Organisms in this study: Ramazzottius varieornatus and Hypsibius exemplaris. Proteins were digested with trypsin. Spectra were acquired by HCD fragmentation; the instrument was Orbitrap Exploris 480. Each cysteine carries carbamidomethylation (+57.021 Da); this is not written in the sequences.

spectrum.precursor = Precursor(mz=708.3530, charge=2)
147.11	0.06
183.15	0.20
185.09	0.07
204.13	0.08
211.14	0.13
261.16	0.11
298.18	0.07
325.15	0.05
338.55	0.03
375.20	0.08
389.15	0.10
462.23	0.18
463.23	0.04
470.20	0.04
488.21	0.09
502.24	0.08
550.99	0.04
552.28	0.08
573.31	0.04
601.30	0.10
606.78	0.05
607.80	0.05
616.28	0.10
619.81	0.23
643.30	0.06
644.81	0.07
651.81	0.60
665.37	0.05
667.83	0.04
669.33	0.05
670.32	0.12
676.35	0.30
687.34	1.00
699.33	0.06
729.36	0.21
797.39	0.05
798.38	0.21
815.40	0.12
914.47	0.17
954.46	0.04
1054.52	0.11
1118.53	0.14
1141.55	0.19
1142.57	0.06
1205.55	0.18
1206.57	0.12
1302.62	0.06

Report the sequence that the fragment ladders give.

Precursor neutral mass is 1414.691 Da (m/z 708.3530, charge state 2+).

y series, C-terminal residue first, counted from water plus a proton (19.018):
y1 147.11: +128.09 = K
y2 204.13: +57.02 = G
y3 261.16: +57.03 = G
y4 375.20: +114.04 = N
y5 462.23: +87.03 = S
y7 687.34: +225.11 = a gap that could be P + Q
y8 815.40: +128.06 = Q
y9 914.47: +99.07 = V
y11 1118.53: +204.06 = a gap that could be G + M(+15.99)
y13 1302.62: +184.09 = a gap that could be P + S
Delta mass, final y ion to intact peptide (MH+): 113.08 = L/I

b ladder from the N-terminus, baseline proton = 1.007:
b2 211.14: +210.13 = a gap that could be L/I + P
b3 298.18: +87.04 = S
b5 502.24: +204.06 = a gap that could be G + M(+15.99)
b6 601.30: +99.06 = V
b7 729.36: +128.06 = Q
b9 954.46: +225.10 = a gap that could be P + Q

Between the cleavages of b 211.14 and y 1302.62, by the precursor mass: 97.05 = P

The steps fix LPS[204.06 Da]VQ[225.10 Da]SNGGK, where a mass stands for residues that they leave open. Leu and Ile weigh the same, so both are written L.

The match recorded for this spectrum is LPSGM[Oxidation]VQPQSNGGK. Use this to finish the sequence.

204.06 Da is GM[Oxidation], whose residues add up to 204.057.
225.10 Da is PQ, whose residues add up to 225.111.
Peptide mass: 1414.687 Da (calculated).

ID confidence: 99%
Marked peaks: y7 687.34, y13²⁺ 651.81, prec-CH4SO²⁺ 676.35, y13-CH4SO²⁺ 619.81, b7 729.36, y8-NH3 798.38, a2 183.15, y5 462.23, y9 914.47, y11 1118.53, b2 211.14, y8 815.40, y7-NH3 670.32, y3 261.16, y11-CH4SO 1054.52, internal PSGM[Oxidation]VQ 616.28, internal PSGM[Oxidation] 389.15, b6 601.30, b5 502.24, y4 375.20, y2 204.13, b3 298.18, internal PS 185.09, y13 1302.62, y13-NH3²⁺ 643.30, y1 147.11, b7-CH4SO 665.37, y7-H2O 669.33, y8-H2O 797.39, b9 954.46, a6 573.31